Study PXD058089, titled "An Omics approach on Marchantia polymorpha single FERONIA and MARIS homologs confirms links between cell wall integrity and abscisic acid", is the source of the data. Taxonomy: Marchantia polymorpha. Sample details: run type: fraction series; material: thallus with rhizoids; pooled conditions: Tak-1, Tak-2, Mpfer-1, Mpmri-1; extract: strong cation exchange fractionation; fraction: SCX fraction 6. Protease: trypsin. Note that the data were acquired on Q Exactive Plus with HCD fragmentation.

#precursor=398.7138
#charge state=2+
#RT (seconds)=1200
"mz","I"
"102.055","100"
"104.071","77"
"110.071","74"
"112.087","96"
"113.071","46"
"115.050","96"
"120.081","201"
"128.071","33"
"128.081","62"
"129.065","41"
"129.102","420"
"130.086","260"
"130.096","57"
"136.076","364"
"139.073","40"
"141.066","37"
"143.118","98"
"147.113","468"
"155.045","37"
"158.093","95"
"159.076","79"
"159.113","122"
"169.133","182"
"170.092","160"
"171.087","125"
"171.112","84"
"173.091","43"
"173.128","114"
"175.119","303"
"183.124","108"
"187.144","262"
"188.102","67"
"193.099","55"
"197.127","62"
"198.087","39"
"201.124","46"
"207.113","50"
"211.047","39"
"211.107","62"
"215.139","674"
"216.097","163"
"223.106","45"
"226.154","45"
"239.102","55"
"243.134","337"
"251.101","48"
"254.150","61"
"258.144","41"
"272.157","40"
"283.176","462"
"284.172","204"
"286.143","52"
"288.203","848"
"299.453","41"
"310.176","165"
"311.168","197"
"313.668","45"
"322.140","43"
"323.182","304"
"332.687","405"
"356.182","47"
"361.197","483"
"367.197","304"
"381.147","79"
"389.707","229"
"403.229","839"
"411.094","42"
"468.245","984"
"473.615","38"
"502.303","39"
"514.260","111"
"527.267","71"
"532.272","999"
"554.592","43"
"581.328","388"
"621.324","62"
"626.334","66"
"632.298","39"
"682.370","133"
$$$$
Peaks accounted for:
| m/z | ion |
|---|---|
| 115.050 | b2 |
| 129.102 | y1-18 |
| 130.086 | y1-17 |
| 136.076 | immonium Y |
| 147.113 | y1 |
| 188.102 | a3 |
| 198.087 | b3-18 |
| 216.097 | b3 |
| 310.176 | y2 |
| 311.168 | b4-18 |
| 322.140 | int(TGY) |
| 332.687 | y6-18^2+ |
| 361.197 | y7-18^2+ |
| 367.197 | y3 |
| 389.707 | precursor-18^2+ |
| 468.245 | y4 |
| 581.328 | y5 |
| 632.298 | b7-18 |
| 682.370 | y6 |
Candidate sequences:
1) GGTITGYK [99%]
Calculated mass: 795.4127 Da
Precursor error: +0.5 ppm
Bond coverage: 6 of 7
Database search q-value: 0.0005
Species: Marchantia polymorpha